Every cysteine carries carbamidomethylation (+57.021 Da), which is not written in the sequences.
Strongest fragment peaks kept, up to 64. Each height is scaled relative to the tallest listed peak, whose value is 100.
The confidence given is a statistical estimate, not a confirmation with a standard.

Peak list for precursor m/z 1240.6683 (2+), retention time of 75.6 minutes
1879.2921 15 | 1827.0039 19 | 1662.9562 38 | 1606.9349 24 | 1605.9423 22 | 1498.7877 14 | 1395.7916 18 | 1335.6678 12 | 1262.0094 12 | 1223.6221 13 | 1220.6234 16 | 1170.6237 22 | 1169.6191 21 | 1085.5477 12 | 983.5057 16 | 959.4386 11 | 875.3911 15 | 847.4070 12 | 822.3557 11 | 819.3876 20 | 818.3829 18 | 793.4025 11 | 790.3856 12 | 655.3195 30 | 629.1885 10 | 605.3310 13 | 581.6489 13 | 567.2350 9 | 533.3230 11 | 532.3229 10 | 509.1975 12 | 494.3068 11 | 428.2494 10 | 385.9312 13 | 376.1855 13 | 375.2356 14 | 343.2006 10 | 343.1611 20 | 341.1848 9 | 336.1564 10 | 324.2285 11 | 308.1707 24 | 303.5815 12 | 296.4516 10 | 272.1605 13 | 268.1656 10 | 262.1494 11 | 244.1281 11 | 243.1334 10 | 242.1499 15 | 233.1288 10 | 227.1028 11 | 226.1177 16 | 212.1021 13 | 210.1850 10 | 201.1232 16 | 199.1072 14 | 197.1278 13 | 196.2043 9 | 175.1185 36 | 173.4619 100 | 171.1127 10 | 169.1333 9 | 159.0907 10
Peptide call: LGHFEAYGPILLGLNAPINDLSR - 90%
Chemical formula: C114H178N30O32; Precursor mass error: -0.1 ppm; Explained intensity: 35%; Neutral mass: 2479.322 Da
Fragment ions: {"171.1127": "b2", "175.1185": "y1", "262.1494": "y2", "268.1656": "GPI internal", "308.1707": "b3", "324.2285": "PIL internal", "343.1611": "IND internal", "375.2356": "y3", "655.3195": "b6", "790.3856": "a7", "818.3829": "b7", "1085.5477": "b10", "1169.6191": "y11", "1170.6237": "y11 M+1", "1395.7916": "y13", "1605.9423": "y15", "1606.9349": "y15 M+1", "1662.9562": "y16"}

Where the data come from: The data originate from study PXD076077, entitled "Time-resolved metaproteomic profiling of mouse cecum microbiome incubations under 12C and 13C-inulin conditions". enzyme=trypsin. Instrument: Orbitrap Fusion (fragmentation by HCD).